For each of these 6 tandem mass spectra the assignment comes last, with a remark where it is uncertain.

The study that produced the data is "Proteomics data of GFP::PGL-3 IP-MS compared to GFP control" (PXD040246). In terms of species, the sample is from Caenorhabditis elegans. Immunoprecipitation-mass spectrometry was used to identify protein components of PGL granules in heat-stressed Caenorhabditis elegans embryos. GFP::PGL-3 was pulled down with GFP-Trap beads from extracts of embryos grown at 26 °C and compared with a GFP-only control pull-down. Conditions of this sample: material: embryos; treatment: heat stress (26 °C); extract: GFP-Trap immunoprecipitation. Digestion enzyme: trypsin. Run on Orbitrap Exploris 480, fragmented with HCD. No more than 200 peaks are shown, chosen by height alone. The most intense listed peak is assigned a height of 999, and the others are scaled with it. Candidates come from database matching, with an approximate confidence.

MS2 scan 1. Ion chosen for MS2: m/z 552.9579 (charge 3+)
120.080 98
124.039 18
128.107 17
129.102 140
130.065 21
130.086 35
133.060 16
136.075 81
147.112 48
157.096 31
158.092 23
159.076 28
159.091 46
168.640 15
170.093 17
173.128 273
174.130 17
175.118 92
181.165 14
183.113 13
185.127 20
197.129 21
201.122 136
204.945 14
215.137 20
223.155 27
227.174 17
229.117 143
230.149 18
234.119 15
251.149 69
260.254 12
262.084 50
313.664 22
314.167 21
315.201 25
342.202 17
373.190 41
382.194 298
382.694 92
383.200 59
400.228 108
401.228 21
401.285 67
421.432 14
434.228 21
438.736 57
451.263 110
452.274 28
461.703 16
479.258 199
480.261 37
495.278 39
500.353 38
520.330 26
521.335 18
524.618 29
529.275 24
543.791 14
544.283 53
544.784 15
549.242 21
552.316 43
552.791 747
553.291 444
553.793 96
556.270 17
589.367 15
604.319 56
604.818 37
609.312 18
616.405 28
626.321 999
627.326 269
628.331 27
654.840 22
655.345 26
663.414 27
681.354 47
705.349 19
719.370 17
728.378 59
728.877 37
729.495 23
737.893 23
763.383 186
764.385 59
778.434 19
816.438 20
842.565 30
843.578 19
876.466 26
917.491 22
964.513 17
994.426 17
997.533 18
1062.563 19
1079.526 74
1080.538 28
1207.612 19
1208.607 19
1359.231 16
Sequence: TVFTKDDADYVLIR with an M+1 precursor
Assignment confidence: near certain, 99%
Peak annotations: 120.080: Imm-F, 136.075: Imm-Y, 158.092: y1-NH3, 173.128: a2, 174.130: a2+i, 175.118: y1, 183.113: b2-H2O, 201.122: b2, 401.285: y3, 500.353: y4, 604.319: y10^2, 604.818: y10^2+i, 654.840: y11^2, 655.345: y11^2+i, 663.414: y5, 719.370: y12-H2O^2, 728.378: y12^2, 728.877: y12^2+i, 778.434: y6, 964.513: y8, 1079.526: y9, 1080.538: y9+i, 1207.612: y10, 1208.607: y10+i

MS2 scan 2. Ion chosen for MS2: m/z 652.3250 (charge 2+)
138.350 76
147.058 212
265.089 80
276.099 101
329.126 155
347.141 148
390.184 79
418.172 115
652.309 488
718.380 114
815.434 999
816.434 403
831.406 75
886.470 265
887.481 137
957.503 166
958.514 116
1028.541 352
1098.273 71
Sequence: C[Propionamide]TAAAPAASTAAAR
Assignment confidence: toss-up, 40%
Alternatives: something else, toss-up, 60%
Peak annotations: 147.058: a1, 276.099: b2, 329.126: b3-H2O, 418.172: b4, 718.380: y8, 815.434: y9, 816.434: y9+i, 886.470: y10, 887.481: y10+i, 957.503: y11, 958.514: y11+i, 1028.541: y12

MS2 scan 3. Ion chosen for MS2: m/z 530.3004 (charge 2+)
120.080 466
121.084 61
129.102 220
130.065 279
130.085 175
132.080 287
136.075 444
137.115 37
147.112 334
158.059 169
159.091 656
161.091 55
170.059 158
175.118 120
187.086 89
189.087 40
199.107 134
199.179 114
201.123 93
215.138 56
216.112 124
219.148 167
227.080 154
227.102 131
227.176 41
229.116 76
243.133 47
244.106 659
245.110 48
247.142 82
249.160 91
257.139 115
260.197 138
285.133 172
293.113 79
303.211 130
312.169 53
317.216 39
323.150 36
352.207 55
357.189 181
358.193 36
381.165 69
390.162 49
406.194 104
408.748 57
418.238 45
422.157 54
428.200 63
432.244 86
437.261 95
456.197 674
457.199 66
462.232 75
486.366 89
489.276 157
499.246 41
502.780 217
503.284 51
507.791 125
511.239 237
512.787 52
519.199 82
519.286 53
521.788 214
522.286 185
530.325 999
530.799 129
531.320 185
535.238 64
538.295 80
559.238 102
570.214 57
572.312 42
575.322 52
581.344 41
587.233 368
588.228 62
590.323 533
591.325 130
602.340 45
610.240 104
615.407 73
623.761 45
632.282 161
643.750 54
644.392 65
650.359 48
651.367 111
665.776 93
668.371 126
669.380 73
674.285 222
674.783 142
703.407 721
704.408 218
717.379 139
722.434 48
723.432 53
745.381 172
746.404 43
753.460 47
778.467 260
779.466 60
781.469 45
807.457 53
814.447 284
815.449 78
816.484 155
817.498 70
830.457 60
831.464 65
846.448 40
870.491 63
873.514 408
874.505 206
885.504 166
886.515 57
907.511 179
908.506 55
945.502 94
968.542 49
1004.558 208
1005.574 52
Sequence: WGILTADRK
Assignment confidence: near certain, 99%
Peak annotations: 129.102: y1-H2O, 130.085: y1-NH3, 147.112: y1, 159.091: Imm-W, 216.112: a2, 244.106: b2, 245.110: b2+i, 303.211: y2, 352.207: y6^2, 357.189: b3, 358.193: b3+i, 408.748: y7^2, 418.238: y3, 437.261: y8^2, 489.276: y4, 521.788: parent-NH3^2, 522.286: parent-NH3^2+i, 572.312: y5-H2O, 590.323: y5, 591.325: y5+i, 703.407: y6, 704.408: y6+i, 816.484: y7, 873.514: y8

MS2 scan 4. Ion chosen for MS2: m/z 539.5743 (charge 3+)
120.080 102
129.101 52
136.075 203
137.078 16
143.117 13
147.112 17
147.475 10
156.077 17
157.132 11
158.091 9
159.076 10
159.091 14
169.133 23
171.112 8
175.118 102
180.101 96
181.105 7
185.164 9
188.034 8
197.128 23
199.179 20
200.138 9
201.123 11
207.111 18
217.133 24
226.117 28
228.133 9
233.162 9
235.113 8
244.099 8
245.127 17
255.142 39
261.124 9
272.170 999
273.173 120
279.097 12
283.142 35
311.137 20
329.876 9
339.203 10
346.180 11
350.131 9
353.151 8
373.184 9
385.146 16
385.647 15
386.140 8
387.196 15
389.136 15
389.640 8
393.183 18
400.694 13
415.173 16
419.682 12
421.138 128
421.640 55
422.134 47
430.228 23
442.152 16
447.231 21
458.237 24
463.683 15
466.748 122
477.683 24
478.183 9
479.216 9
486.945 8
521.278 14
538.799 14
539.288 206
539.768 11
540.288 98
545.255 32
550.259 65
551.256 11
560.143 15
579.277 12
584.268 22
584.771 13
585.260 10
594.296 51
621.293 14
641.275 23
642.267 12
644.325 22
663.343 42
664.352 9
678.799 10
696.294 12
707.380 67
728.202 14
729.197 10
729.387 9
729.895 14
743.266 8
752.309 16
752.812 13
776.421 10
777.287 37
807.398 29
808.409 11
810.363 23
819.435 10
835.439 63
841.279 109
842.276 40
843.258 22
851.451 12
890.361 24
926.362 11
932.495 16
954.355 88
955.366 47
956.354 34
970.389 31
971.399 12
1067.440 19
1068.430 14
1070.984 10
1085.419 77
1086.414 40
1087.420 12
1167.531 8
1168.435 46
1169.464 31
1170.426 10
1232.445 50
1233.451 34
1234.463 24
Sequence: IM[Oxidation]DC[Carbamidomethyl]PADLIYDPR and a sodium ion in place of a proton (+21.982 Da), position not fixed by the fragments
Assignment confidence: toss-up, 55%
Alternatives: IMDC[Carbamidomethyl]P[Oxidation]ADLIYDPR plus a sodium ion in place of a proton (+21.982 Da), site not determined, long shot, 30%
The peaks do not settle the modification site.
Peak annotations for the leading candidate: 136.075: Imm-Y, 137.078: Imm-Y+i, 158.091: y1-NH3, 175.118: y1, 197.128: b2-CH4SO, 255.142: y2-NH3, 261.124: b2, 272.170: y2, 273.173: y2+i, 279.097: internal YD, 387.196: y3, 550.259: y4, 663.343: y5, 664.352: y5+i, 678.799: y11^2, 752.309: y12^2, 752.812: y12^2+i, 776.421: y6, 841.279: b7, 842.276: b7+i, 890.361: b8-CH4SO, 926.362: a8, 954.355: b8, 955.366: b8+i, 1067.440: b9

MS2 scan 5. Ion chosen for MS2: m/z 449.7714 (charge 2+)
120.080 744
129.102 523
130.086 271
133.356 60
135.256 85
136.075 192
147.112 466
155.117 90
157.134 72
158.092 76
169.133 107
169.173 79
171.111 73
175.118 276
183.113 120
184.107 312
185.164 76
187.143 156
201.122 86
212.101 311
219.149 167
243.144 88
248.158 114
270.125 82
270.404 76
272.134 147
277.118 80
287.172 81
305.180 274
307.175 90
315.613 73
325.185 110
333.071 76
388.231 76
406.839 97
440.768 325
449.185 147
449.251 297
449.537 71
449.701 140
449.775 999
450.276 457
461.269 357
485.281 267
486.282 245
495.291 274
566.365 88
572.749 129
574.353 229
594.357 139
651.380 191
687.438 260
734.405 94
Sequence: QT[Dehydrated]LLGVGTK
Assignment confidence: very likely, 90%
Peak annotations: 129.102: y1-H2O, 130.086: y1-NH3, 147.112: y1, 171.111: internal LG, 184.107: a2, 212.101: b2, 248.158: y2, 287.172: y3-H2O, 305.180: y3, 307.175: b3-H2O, 325.185: b3, 440.768: parent-H2O^2, 461.269: y5, 495.291: b5, 566.365: a6, 574.353: y6, 594.357: b6, 651.380: b7, 687.438: y7

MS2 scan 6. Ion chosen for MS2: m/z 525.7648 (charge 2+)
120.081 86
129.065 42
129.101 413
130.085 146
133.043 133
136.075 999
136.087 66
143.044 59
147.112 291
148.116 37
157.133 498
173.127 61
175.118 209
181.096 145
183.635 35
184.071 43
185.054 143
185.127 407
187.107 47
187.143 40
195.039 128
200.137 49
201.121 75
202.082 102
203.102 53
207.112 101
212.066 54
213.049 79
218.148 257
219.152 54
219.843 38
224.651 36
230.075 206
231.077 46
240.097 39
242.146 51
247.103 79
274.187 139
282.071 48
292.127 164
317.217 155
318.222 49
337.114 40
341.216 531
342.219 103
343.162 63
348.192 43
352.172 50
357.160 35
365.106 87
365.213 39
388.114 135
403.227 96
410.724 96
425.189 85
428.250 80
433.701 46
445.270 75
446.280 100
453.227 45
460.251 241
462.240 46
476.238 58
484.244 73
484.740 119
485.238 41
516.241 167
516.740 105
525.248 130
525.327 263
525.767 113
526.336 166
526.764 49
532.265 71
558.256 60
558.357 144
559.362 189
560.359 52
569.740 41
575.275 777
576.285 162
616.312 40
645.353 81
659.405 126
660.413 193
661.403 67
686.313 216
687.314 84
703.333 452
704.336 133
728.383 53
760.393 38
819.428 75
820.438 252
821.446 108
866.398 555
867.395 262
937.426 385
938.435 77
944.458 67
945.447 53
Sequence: IAYQN[Deamidated]GEVR
Assignment confidence: near certain, 99%
Peak annotations: 136.075: Imm-Y, 157.133: a2, 175.118: y1, 185.127: b2, 274.187: y2, 292.127: internal YQ, 343.162: y6-H2O^2, 348.192: b3, 352.172: y6^2, 403.227: y3, 425.189: y7-NH3^2, 433.701: y7^2, 460.251: y4, 558.256: y5-NH3, 575.275: y5, 686.313: y6-NH3, 687.314: y6-NH3+i, 703.333: y6, 704.336: y6+i, 866.398: y7, 867.395: y7+i, 937.426: y8, 938.435: y8+i